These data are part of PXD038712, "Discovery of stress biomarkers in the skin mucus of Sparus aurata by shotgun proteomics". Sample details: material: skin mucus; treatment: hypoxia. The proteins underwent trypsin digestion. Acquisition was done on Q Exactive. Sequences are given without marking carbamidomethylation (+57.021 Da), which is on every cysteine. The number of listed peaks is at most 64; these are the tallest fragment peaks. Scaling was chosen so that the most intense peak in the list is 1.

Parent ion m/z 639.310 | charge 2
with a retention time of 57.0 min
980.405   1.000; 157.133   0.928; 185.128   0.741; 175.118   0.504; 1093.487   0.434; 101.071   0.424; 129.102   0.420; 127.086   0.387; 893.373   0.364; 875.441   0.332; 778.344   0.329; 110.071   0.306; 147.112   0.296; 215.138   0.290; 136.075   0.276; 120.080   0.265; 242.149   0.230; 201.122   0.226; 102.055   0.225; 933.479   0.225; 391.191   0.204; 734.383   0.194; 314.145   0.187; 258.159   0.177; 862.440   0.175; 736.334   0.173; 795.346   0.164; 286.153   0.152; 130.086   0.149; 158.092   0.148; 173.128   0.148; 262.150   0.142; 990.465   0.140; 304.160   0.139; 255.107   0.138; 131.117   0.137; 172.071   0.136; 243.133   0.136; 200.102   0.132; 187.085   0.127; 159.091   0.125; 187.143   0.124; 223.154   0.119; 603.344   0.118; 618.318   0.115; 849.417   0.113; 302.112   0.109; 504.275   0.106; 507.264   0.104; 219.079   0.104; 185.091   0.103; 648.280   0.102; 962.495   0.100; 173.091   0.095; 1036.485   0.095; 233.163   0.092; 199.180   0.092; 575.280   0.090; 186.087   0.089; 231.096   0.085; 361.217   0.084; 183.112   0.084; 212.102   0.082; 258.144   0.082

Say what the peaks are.
980.405  y8
157.133  a2
185.128  b2
175.118  y1
1093.487  y9
893.373  y7
778.344  y6
102.055  E immonium
391.191  y3
286.153  y2-H2O
158.092  y1-NH3
304.160  y2
618.318  y5
504.275  y4

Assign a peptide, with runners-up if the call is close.
ALLSDCNLSER 99%

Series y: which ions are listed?
y1, y2, y3, y4, y5, y6, y7, y8 and y9.

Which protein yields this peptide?
NACHT domain-containing protein (A0A671UHJ9), residues 625 to 635; the same sequence is also encoded elsewhere (other genes: 12).

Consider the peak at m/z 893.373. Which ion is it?
m/z 893.373 is labelled y7, which refers to the last 7 residues (DCNLSER), charge 1+.